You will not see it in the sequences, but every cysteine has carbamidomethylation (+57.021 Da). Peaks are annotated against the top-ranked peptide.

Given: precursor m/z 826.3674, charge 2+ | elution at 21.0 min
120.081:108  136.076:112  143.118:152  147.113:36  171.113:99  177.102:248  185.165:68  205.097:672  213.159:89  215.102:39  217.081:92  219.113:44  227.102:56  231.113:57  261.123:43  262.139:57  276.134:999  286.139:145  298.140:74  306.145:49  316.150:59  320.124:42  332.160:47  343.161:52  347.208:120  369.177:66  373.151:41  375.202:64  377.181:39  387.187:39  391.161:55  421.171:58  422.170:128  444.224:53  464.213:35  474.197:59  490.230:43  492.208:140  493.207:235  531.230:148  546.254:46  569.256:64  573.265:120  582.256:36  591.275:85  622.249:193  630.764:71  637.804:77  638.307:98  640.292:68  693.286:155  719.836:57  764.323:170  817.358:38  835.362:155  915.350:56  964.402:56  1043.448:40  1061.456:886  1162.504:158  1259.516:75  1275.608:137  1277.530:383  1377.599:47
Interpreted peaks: 147.11 = y1+, 262.14 = y2+, 422.17 = y3+, 493.21 = y4+, 622.25 = y5+, 693.29 = y6+, 764.32 = y7+, 835.36 = y8+, 964.40 = y9+, 1061.46 = y10+, 531.23 = y10++, 1162.50 = y11+, 1277.53 = y12+, 205.10 = b2+, 276.13 = b3+, 375.20 = b4+, 490.23 = b5+, 591.28 = b6+, 1043.45 = y10-H2O+, 1259.52 = y12-H2O+, 573.27 = b6-H2O+, 177.10 = a2+, 347.21 = a4+, 143.12 = internal AV-CO, 171.11 = internal AV, 215.10 = internal VD, 217.08 = internal DT, 219.11 = internal FA, 227.10 = internal PE, 286.14 = internal AVD, 298.14 = internal PEA, 316.15 = internal VDT, 343.16 = internal EAAA, 369.18 = internal PEAA, 387.19 = internal AVDT, 569.26 = internal PEAAAE, 120.08 = imm(F)
Match: GFAVDTPEAAAEACDK
Match confidence: firm, 99%
Lower-ranked matches: none close
Mods: only the fixed ones; Precursor mass error: +0.4 ppm; Matched intensity: 79%; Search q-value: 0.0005; Observed mass: 1650.720 Da

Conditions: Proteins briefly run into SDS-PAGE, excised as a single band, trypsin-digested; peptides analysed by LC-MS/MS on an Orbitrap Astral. Sample conditions: material: biological traces on historical clothing; extract: SDS-PAGE single band, trypsin digest. Protease used: trypsin. The peptides were measured on Orbitrap Astral.